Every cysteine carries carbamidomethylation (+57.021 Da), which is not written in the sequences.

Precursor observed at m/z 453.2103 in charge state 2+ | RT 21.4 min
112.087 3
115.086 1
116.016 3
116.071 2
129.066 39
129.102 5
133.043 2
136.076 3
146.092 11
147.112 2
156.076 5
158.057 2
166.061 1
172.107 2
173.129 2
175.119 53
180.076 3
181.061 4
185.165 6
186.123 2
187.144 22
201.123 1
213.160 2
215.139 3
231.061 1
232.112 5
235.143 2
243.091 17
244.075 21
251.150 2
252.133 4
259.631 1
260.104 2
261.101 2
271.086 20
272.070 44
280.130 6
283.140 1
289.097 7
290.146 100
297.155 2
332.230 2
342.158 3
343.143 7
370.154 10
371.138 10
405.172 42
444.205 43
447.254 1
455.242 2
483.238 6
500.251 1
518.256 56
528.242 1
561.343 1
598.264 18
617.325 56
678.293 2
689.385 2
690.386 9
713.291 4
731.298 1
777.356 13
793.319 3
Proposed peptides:
1. QCVIDDR (firm, 99%)
PTMs: only the fixed ones | Molecular formula: C35H60N12O14S | Mass error: -1.3 ppm | Cleavages seen: 6 of 6 | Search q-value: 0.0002 | Source protein: Ras-related protein R-Ras2 (RRAS2, P62070) | Position in protein: 54-60 | Order not fixed by the main ion series: none
Ions assigned: immonium R-NH3 112.087 | immonium C(cam) 133.043 | y(1) 175.119 | internal VI-CO 185.165 | internal VI 213.160 | internal DD 231.061 | internal CV-CO 232.112 | y(4)^2 259.631 | internal CV 260.104 | a(2) 261.101 | b(2)-H2O 271.086 | b(2)-NH3 272.070 | b(2) 289.097 | y(2) 290.146 | b(3)-H2O 370.154 | b(3)-NH3 371.138 | y(3) 405.172 | p-H2O^2 444.205 | b(4)-H2O 483.238 | y(4)-H2O 500.251 | y(4) 518.256 | b(5)-H2O 598.264 | y(5) 617.325 | b(6)-H2O 713.291 | b(6) 731.298 | y(6) 777.356

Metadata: The sample derives from Homo sapiens. Conditions of this sample: strain: ARPE-19; material: late endosomes; genotype: wild type. The sample was digested using trypsin. The instrument used was Q Exactive HF.